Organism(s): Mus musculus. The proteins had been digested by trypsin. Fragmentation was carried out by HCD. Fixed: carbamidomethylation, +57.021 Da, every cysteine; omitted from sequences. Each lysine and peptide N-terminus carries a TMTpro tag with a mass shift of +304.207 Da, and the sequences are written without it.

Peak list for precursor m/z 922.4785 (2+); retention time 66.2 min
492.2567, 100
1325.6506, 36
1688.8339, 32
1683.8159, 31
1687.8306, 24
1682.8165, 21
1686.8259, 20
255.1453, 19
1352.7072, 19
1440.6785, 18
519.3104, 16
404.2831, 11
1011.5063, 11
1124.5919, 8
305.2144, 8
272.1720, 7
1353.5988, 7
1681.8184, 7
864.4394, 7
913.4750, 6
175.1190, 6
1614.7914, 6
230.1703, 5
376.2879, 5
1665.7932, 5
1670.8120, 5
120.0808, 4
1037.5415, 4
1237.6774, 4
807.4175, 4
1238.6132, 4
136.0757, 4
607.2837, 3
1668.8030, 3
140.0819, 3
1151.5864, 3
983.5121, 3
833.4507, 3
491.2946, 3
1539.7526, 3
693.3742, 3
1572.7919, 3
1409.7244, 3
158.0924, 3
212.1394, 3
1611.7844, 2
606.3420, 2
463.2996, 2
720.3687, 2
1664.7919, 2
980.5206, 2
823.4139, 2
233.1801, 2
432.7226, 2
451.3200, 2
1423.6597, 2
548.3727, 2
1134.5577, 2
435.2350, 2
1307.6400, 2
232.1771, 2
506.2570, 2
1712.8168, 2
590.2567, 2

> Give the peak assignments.
y1 175.1190 | y2 272.1720 | y3 435.2350 | y4 492.2567 | y5 607.2837 | y6 720.3687 | y7 833.4507 | y8 980.5206 | y9 1037.5415 | y10 1151.5864 | y11 1238.6132 | y12 1325.6506 | y13 1440.6785 | b1 404.2831 | b2 519.3104 | b3 606.3420 | b4 693.3742 | b5 807.4175 | b6 864.4394 | b7 1011.5063 | b8 1124.5919 | b9 1237.6774 | b10 1352.7072 | b11 1409.7244 | b12 1572.7919 | y1-NH3 158.0924 | y2-NH3 255.1453 | y5-NH3 590.2567 | y10-NH3 1134.5577 | y12-H2O 1307.6400 | y13-NH3 1423.6597 | a1 376.2879 | a7 983.5121 | prec-H2O²⁺ 913.4750 | Imm-F 120.0808 | Imm-Y 136.0757 | cleaved tag 305.2144

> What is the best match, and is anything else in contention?
VDSSNGFLIDGYPR
Reliability: 0.99

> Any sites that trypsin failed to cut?
None present.